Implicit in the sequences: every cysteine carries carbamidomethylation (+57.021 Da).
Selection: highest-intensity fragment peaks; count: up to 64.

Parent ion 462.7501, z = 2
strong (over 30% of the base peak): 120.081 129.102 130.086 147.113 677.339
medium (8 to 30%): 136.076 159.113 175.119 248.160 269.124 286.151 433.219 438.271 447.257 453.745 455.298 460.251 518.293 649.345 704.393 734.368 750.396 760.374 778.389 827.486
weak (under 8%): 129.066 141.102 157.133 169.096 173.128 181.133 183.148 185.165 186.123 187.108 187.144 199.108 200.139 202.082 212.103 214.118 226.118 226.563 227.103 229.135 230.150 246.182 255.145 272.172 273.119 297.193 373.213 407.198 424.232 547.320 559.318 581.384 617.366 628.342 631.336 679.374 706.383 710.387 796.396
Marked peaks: 147.113 y(1) +K; 248.160 y(2) +T; 286.151 b(2) +ER; 433.219 b(3) +F; 677.339 b(5) +PF; 778.389 b(6) +T; 129.102 y(1)-H2O; 130.086 y(1)-NH3; 230.150 y(2)-H2O; 269.124 b(2)-NH3; 760.374 b(6)-H2O; 649.345 a(5); 750.396 a(6); 453.745 parent-H2O 2+; 120.081 imm(F)
Interpretation: ERFPFTK [almost certain]
Molecular formula: C44H65N11O11 | Calculated mass: 923.4865 Da | Explained intensity: 54% | Species: Fervidobacterium pennivorans | Measured neutral mass: 923.486 Da | Stretches of unproven order: E1-R2, P4-F5
Probable second peptide in the scan: KLVNPESVASNVK, charge 3, m/z 462.26; its peaks: 246.182 y(2); 447.257 y(4); 455.298 b(4); 518.293 y(5); 617.366 y(6); 704.393 y(7)

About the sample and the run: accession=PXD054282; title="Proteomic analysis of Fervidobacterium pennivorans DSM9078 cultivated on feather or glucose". The sample is from Fervidobacterium pennivorans DSM 9078. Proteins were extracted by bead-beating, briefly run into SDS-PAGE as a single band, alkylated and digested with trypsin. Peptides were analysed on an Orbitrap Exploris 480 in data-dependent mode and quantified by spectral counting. Recorded for this sample: strain: DSM 9078; genome: CP003260. Proteins were cut into peptides with trypsin. The instrument used was Orbitrap Exploris 480.